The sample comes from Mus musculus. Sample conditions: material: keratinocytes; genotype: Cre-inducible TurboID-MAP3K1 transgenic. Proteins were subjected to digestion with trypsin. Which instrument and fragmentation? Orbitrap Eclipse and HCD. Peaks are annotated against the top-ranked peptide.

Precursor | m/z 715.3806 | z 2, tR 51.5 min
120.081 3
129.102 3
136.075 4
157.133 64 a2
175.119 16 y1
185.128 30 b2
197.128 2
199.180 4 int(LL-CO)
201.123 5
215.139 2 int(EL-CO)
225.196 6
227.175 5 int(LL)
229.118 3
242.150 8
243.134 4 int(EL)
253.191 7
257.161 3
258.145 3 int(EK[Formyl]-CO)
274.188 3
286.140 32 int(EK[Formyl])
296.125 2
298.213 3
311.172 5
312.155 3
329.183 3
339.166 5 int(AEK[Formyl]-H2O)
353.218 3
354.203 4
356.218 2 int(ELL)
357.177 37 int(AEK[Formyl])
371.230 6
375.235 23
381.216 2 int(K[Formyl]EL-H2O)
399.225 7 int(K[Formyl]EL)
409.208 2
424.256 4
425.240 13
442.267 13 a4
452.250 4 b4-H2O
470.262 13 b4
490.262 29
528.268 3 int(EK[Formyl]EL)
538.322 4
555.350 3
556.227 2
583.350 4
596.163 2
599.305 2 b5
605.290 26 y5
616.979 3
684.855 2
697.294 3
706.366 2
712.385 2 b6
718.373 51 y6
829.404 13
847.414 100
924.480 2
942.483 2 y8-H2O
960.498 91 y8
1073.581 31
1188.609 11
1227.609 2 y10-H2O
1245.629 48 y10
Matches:
1. LAEK[Formyl]ELLEATER (0.90)
Monoisotopic mass: 1428.7460 Da
Precursor error: +0.4 ppm
Backbone bonds with an ion: 6 of 11
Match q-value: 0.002
Protein's organism: Mus musculus